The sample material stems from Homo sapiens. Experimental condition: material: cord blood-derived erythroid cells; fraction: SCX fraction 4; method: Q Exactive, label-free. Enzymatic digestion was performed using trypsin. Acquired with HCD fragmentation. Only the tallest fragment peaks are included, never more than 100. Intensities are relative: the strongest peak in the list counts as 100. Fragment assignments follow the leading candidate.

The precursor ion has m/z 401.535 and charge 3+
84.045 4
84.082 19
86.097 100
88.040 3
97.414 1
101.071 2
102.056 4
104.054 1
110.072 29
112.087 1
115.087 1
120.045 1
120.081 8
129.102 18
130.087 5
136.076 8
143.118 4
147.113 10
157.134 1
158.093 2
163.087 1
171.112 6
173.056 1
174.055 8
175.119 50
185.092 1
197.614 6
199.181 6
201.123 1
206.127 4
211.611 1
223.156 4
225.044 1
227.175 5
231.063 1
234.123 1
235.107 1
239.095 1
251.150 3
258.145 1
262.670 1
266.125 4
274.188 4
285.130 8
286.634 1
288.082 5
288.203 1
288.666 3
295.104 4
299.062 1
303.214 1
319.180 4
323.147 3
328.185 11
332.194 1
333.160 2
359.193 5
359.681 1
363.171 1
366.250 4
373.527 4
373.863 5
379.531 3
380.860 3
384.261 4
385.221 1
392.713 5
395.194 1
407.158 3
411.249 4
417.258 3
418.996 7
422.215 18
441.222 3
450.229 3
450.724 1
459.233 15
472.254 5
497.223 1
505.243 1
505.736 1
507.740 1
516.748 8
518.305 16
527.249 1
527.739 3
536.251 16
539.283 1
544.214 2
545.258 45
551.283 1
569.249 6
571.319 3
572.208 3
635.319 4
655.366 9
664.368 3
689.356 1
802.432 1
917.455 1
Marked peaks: 175.119: y1, 303.214: y2, 417.258: y3, 518.305: y4, 655.366: y5, 328.185: y5++, 802.432: y6, 917.455: y7, 459.233: y7++, 516.748: y8++, 545.258: y9++, 171.112: b2, 158.093: y1-NH3, 319.180: y5-H2O++, 392.713: y6-H2O++, 450.229: y7-H2O++, 450.724: y7-NH3++, 507.740: y8-H2O++, 536.251: y9-H2O++, 505.736: b9-H2O++, 143.118: a2, 258.145: a3, 173.056: int. GN(+0.98), 231.063: int. N(+0.98)D, 288.082: int. GN(+0.98)D, 84.082: immonium K-NH3, 86.097: immonium L/I, 88.040: immonium D, 110.072: immonium H, 112.087: immonium R-NH3, 120.081: immonium F
Sequences that fit:
- LGN(+0.98)DFHTNKR 0.99
PTMs: deamidation on N3; Bonds covered: 9 of 9; Protein match: Small ribosomal subunit protein eS17 (RPS17, P08708); Location: 24-33; Precursor neutral mass: 1201.583 Da; Order taken from the database: none